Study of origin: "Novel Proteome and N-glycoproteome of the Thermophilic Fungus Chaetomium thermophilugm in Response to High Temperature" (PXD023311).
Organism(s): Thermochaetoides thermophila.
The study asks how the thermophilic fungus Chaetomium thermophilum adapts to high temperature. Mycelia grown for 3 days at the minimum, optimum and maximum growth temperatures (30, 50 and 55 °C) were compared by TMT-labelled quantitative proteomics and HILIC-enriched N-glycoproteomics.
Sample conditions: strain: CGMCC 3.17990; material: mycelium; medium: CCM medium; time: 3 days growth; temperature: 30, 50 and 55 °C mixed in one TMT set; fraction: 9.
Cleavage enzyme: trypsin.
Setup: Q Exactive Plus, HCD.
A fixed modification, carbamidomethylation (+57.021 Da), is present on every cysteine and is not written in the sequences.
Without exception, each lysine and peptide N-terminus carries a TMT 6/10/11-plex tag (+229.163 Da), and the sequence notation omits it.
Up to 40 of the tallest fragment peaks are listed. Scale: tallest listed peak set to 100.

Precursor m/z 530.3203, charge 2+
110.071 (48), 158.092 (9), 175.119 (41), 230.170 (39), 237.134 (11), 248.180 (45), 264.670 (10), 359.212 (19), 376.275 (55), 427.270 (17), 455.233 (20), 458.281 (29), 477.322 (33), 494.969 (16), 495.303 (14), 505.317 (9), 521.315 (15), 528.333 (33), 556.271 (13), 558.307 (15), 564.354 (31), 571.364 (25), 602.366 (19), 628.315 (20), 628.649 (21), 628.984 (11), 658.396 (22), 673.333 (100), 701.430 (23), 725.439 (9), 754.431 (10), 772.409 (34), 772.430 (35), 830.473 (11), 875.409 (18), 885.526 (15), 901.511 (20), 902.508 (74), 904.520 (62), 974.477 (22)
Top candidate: EVLSNLR
Confidence: 0.99
Error: -2.5 ppm | Intensity explained: 25% | Bonds covered: 5 of 6 | From protein: Exportin-1 C-terminal domain-containing protein (CTHT_0002400, G0RZB7) | Residues the ladder does not order: N5-L6
Marked peaks:
110.071 48 ?
158.092 9 y1-NH3+
175.119 41 y1+
230.170 39 whole tag
237.134 11 ?
248.180 45 ?
264.670 10 ?
359.212 19 b1+
376.275 55 ?
427.270 17 ?
455.233 20 ?
458.281 29 b2+
477.322 33 ?
494.969 16 ?
495.303 14 ?
505.317 9 ?
521.315 15 precursor-H2O++
528.333 33 ?
556.271 13 ?
558.307 15 ?
564.354 31 ?
571.364 25 b3+
602.366 19 y5+
628.315 20 ?
628.649 21 ?
628.984 11 ?
658.396 22 b4+
673.333 100 ?
701.430 23 y6+
725.439 9 ?
754.431 10 b5-H2O+
772.409 34 ?
772.430 35 ?
830.473 11 ?
875.409 18 ?
885.526 15 b6+
901.511 20 ?
902.508 74 ?
904.520 62 ?
974.477 22 ?